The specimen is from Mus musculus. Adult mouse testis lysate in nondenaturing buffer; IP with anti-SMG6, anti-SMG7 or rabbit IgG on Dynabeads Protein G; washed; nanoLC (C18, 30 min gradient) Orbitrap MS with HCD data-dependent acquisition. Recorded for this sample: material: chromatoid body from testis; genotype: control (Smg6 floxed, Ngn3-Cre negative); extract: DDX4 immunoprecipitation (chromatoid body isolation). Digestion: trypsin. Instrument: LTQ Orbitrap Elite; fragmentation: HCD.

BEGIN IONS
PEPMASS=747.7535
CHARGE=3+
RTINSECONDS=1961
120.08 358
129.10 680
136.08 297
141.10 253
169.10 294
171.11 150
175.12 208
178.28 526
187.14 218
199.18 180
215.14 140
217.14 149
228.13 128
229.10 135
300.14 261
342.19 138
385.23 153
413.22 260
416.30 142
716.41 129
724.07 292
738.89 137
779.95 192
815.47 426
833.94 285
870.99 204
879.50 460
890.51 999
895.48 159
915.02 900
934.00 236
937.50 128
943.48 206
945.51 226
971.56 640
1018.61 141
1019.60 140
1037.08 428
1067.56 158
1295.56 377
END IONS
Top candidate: APMLAQALNEALKPTLQYLR (prob. 90%)
Chemical formula: C101H169N27O28S
Share of listed intensity explained: 62%
Backbone bonds with an ion: 10 of 19
Protein: Modulator of apoptosis 1 (Moap1, Q9ERH6)
Location: 144-163
Species: Mus musculus
Assigned peaks:
175.12,y1
890.51,y7
1018.61,y8
779.95,y13++
815.47,y14++
879.50,y15++
915.02,y16++
971.56,y17++
1037.08,y18++
724.07,y19+++
169.10,b2
300.14,b3
413.22,b4
870.99,y15-NH3++
141.10,a2
385.23,a4
187.14,internal TL-CO
215.14,internal TL
228.13,internal LN
229.10,internal PM
342.19,internal PML
136.08,imm. Y